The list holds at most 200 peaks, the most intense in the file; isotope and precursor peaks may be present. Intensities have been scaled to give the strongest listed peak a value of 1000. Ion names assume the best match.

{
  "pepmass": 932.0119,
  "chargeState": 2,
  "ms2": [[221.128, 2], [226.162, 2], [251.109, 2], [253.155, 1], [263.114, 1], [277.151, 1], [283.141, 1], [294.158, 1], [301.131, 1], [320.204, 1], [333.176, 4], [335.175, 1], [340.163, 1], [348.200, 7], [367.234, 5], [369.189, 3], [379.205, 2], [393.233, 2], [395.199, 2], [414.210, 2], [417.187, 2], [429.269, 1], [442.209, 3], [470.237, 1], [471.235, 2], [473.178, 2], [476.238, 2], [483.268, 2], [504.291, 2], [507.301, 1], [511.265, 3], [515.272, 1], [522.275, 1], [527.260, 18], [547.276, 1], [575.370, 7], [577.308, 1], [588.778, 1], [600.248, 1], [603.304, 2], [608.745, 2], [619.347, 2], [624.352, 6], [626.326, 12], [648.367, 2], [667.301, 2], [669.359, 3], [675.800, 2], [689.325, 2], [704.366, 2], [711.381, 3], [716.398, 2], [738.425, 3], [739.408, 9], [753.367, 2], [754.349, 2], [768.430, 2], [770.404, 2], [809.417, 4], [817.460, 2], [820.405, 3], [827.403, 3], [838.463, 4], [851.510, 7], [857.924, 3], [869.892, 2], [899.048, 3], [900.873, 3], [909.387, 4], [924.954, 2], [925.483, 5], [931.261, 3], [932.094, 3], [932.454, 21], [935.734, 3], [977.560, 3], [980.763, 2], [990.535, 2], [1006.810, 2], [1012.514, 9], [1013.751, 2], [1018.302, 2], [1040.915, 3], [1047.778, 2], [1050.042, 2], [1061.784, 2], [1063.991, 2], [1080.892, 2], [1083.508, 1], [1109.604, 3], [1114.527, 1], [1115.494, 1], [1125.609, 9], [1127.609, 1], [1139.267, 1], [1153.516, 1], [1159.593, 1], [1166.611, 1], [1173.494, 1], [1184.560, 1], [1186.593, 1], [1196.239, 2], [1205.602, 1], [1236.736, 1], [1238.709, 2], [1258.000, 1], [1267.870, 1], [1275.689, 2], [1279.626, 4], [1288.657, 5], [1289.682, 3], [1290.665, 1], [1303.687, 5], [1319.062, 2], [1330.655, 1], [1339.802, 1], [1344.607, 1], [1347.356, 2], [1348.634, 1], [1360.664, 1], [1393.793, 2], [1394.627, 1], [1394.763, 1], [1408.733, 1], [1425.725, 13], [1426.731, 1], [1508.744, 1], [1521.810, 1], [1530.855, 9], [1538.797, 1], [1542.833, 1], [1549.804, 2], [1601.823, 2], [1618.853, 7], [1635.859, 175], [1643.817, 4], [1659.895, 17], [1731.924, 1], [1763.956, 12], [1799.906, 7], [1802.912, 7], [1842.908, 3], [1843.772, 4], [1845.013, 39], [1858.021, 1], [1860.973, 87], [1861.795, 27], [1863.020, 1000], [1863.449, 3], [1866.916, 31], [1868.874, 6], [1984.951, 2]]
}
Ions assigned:
m/z 333.176: y3
m/z 470.237: y4
m/z 527.260: y5
m/z 575.370: b5
m/z 626.326: y6
m/z 704.366: y12-H2O 2+
m/z 738.425: b6
m/z 739.408: y7
m/z 851.510: b7
m/z 925.483: y8
m/z 1012.514: y9
m/z 1125.609: y10
m/z 1288.657: y11
m/z 1393.793: b12
m/z 1425.725: y12
m/z 1426.731: y12 isotope
m/z 1530.855: b13
m/z 1538.797: y13
m/z 1635.859: y14
m/z 1659.895: b14
m/z 1763.956: y15
m/z 1863.020: parent
Top hit: VKPLHYISWLVGHEGK, fairly confident, 90%
Modified residues: none; Elemental formula: C89H135N23O21; Monoisotopic mass: 1862.0203 Da; Mass error: -5.9 ppm; Backbone bonds with an ion: 14 of 15; Residues the ladder does not order: G15-K16

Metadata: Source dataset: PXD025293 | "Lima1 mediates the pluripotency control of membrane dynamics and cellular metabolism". Sample organism: Mus musculus. enzyme=trypsin. Instrument: timsTOF Pro. Charge deconvolution was applied to those fragments whose charge was readable.